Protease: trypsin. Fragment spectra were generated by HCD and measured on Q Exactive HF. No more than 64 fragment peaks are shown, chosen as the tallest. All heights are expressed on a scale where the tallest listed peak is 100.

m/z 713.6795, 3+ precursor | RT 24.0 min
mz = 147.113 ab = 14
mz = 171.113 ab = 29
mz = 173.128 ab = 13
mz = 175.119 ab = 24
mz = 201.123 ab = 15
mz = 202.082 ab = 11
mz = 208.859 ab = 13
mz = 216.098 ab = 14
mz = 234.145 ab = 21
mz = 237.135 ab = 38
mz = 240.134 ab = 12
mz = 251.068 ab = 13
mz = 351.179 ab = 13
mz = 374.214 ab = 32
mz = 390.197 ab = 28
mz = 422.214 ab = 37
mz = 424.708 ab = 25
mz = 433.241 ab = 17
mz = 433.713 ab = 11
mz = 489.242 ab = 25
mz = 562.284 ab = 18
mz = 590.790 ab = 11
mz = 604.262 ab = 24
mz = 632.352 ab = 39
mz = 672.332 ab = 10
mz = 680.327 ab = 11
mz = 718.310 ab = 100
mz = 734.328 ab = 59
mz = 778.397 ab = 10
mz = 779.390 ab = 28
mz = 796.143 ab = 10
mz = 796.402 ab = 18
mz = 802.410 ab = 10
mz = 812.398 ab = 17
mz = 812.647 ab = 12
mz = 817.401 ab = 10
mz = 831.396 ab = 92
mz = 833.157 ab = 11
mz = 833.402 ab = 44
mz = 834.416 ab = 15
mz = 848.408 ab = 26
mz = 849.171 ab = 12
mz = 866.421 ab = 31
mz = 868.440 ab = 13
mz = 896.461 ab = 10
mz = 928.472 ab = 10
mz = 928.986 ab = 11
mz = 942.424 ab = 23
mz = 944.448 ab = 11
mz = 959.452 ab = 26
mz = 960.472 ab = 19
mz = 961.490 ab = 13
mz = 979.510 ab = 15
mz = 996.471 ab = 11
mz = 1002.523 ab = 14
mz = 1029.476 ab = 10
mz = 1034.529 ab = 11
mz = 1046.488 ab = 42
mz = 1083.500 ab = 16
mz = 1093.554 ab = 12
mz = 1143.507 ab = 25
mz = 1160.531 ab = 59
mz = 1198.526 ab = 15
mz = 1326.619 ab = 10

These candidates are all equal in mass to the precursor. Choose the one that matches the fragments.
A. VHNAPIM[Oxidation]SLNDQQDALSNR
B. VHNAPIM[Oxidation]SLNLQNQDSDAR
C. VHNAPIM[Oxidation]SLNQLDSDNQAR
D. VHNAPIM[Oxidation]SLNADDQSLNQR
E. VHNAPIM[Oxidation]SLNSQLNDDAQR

Chosen: E (VHNAPIM[Oxidation]SLNSQLNDDAQR). Looking at matched b and y ions, we get 13 for A, 13 for B, 14 for C, 13 for D and 20 for E.

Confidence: very strong
Interpreted peaks:
* 718.310 = y6
* 831.396 = y7
* 1160.531 = y10
* 1046.488 = y9
* 632.352 = b6
* 237.135 = b2
* 422.214 = b4
* 374.214 = y3
* 866.421 = b8
* 390.197 = b7^2+
* 779.390 = b7
* 848.408 = b8-H2O
* 959.452 = y8
* 489.242 = y4
* 1143.507 = y10-NH3
* 424.708 = b8-H2O^2+
* 175.119 = y1
* 604.262 = y5
* 942.424 = y8-NH3
* 979.510 = b9
* 201.123 = internal SL
* 216.098 = internal SQ
* 351.179 = b3
* 961.490 = b9-H2O
* 173.128 = internal SL-CO
* 1093.554 = b10
* 433.713 = b8^2+
* 590.790 = b11^2+
* 202.082 = internal NS